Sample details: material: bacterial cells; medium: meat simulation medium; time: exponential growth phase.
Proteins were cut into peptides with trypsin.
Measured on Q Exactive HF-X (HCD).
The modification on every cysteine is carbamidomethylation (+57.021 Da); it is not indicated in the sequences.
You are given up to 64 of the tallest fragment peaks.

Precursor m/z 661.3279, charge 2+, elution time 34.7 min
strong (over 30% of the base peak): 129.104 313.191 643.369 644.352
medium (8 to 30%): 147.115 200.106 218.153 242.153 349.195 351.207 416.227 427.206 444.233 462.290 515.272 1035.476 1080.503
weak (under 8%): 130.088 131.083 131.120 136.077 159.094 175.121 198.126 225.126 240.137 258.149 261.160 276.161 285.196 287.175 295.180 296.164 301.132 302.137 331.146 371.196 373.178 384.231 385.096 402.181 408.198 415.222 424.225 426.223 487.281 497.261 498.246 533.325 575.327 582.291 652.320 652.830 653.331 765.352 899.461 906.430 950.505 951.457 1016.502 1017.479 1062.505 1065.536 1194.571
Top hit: IQESVDELNM(+15.99)K - highly likely, 90%
Mods: oxidation on M10
Chemical formula: C54H92N14O22S
Matched intensity: 18%
Precursor neutral mass: 1320.641 Da
Peak assignments:
mz,ion
147.115,y1
408.198,y3
765.352,y6
951.457,y8
1080.503,y9
242.153,b2
371.196,b3
129.104,y1-H2O
130.088,y1-NH3
1016.502,y9-CH4SO
225.126,b2-NH3
652.320,prec-H2O 2+